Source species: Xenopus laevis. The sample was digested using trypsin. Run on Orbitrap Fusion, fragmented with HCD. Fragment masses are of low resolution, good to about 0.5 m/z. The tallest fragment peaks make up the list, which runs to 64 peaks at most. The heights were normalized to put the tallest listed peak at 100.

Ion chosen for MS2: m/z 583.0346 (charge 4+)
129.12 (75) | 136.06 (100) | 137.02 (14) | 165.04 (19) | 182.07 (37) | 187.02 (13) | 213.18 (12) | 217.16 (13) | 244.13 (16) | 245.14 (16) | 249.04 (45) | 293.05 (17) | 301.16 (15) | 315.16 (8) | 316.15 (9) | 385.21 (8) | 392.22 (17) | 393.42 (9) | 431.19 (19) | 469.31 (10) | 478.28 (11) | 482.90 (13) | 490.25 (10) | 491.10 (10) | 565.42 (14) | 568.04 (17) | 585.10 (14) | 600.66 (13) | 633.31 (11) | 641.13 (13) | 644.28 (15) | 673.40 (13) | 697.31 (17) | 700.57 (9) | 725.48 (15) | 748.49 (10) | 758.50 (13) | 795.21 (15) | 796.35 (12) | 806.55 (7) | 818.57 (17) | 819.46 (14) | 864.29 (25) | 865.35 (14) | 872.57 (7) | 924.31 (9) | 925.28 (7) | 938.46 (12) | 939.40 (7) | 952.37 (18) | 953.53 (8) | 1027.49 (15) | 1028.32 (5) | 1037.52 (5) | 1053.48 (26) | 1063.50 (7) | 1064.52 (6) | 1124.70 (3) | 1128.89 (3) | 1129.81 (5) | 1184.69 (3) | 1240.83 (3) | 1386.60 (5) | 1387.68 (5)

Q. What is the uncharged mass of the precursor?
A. Result 2328.109 Da; calc: (m/z − 1.00728) × 4.

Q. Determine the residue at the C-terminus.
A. Tyrosine, symbol Y.

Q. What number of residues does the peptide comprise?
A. A total of 19 residues.

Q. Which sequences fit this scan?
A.
- YLDLKPFADHPKYPFADEY (0.99)

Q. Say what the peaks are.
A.
- immonium Y, 136.06
- y1, 182.07
- a2, 249.04
- y2-H2O, 293.05
- b3, 392.22
- y9^2+, 565.42
- b10^2+, 600.66
- b5, 633.31
- y5, 644.28
- b13^2+, 795.21
- b16^2+, 952.37
- b9, 1063.50

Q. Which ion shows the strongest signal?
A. mz=136.06; ion=immonium Y; description=the immonium ion of tyrosine

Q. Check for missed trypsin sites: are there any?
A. Missed cleavage count: 1; located after K12.

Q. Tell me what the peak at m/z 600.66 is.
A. m/z 600.66 corresponds to b10^2+, i.e. the first 10 residues (YLDLKPFADH), charge 2+.